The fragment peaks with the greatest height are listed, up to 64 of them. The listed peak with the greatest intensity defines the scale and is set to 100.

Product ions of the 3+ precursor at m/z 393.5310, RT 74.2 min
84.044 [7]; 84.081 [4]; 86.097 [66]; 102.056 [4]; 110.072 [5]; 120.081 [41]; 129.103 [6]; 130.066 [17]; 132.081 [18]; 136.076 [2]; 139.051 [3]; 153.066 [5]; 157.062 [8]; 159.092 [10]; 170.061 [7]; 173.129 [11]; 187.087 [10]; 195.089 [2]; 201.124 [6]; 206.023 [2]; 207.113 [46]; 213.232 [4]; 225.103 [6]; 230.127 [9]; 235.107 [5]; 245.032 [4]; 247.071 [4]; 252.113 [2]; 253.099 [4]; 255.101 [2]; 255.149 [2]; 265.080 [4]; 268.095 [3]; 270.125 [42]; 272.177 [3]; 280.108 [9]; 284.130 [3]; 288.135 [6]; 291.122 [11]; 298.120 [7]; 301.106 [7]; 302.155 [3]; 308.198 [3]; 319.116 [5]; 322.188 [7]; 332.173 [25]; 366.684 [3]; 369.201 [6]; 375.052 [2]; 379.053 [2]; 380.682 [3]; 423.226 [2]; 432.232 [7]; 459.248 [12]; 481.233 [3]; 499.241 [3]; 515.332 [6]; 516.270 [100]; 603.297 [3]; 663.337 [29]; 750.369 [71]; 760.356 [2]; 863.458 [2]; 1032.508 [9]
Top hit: EWLSFGHRF
Match confidence: 0.70
Close rivals: EWISFGHRF, 0.30
Leucine and isoleucine cannot be told apart here.
Explained peaks for the leading candidate:
322.19,y2
459.25,y3
230.13,y3^2
516.27,y4
663.34,y5
332.17,y5^2
750.37,y6
863.46,y7
432.23,y7^2
499.24,y4-NH3
366.68,y6-H2O^2
423.23,y7-H2O^2
1032.51,y8-NH3
298.12,b2-H2O
102.06,a1
288.14,a2
173.13,internal LS-CO
195.09,internal GH
201.12,internal LS
207.11,internal SF-CO
235.11,internal SF
84.04,immonium E-H2O
86.10,immonium L/I
110.07,immonium H
120.08,immonium F
159.09,immonium W

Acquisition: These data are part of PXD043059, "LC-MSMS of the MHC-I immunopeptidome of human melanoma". Sample source (organism): Homo sapiens. Experimental condition: extract: MHC class I immunoprecipitated peptides. Digestion protocol: none (no protease). Spectra were acquired on orbitrap.